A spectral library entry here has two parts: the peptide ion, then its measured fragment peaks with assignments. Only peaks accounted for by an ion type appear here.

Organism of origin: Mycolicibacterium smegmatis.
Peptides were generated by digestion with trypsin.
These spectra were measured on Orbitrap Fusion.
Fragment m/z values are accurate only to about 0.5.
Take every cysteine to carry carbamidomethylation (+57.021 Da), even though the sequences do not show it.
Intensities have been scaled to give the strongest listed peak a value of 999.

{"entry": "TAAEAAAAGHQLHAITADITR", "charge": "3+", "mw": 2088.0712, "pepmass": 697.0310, "masses": [145.16,173.07,175.15,226.19,244.13,355.19,373.04,389.27,573.22,575.31,676.36,688.26,716.87,752.59,788.18,823.71,859.17,860.52,861.52,923.55,959.29,997.53,998.41,1093.59,1110.72,1111.72,1238.74,1239.77], "heights": [999,960,335,224,587,190,208,393,199,180,428,599,496,894,984,971,842,797,282,618,513,603,239,132,603,240,311,174], "ann": ["a2","b2","y1","b3-H2O","b3","b4-H2O","b4","y3","y17+++","y5","y6","y12++","y13++","y14++","y15++","y16++","y17++","y8","y8 13C","y18++","y19++","y9","y9 13C","y10-NH3","y10","y10 13C","y11","y11 13C"]}
Conf.: 0.99

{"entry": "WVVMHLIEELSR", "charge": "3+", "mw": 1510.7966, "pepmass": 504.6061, "masses": [159.10,175.17,244.18,258.11,368.21,369.24,375.24,613.84,633.38,634.33,663.53,746.44,747.39,859.47,860.48,996.59,997.49,1127.61], "heights": [853,409,204,692,430,132,277,117,566,127,154,909,414,999,358,381,243,145], "ann": ["Imm-W","y1","y2-H2O","a2","b3-NH3","b3-NH3 13C","y3","y10++","y5","y5 13C","y11++","y6","y6 13C","y7","y7 13C","y8","y8 13C","y9"]}
Conf.: 0.99

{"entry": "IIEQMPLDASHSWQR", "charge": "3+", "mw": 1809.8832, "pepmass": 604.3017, "masses": [159.10,175.15,199.14,227.26,489.15,506.15,618.23,986.62], "heights": [999,737,690,387,457,296,354,380], "ann": ["Imm-W","y1","a2","b2","y3","b9++","b11++","y8"]}
Conf.: 0.99

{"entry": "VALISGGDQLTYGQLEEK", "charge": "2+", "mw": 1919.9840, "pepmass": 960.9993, "masses": [129.15,136.07,147.11,171.05,258.14,276.07,284.22,369.18,387.22,518.14,703.32,841.53,866.41,967.47,968.52,1062.51,1080.56], "heights": [135,158,160,670,169,214,999,184,150,157,374,129,289,311,141,116,187], "ann": ["y1-H2O","Imm-Y","y1","b2","y2-H2O","y2","b3","a4","y3-H2O","y4","y6","b9","y7","y8","y8 13C","y9-H2O","y9"]}
Conf.: 0.99

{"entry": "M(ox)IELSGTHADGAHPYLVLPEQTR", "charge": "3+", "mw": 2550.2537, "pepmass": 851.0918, "masses": [175.15,233.20,261.06,390.23,391.24,404.27,613.35,630.36,631.32,741.34,743.48,744.45,834.13,842.51,843.41,845.38,902.69,955.54,981.81,1025.26,1081.84,1118.71,1128.57,1193.77,1199.53,1215.68,1216.67], "heights": [189,999,622,514,94,131,133,708,237,172,516,239,251,465,173,147,181,273,355,507,321,123,159,99,86,759,465], "ann": ["y1","a2","b2","b3","b3 13C","y3","y5-NH3","y5","y5 13C","y13++","y6","y6 13C","y15++","y7","y7 13C","precursor-H2O+++","y16++","y8","y18++","y19++","y20++","y9","b11","y22-H2O++","b12","y10","y10 13C"]}
Conf.: 0.99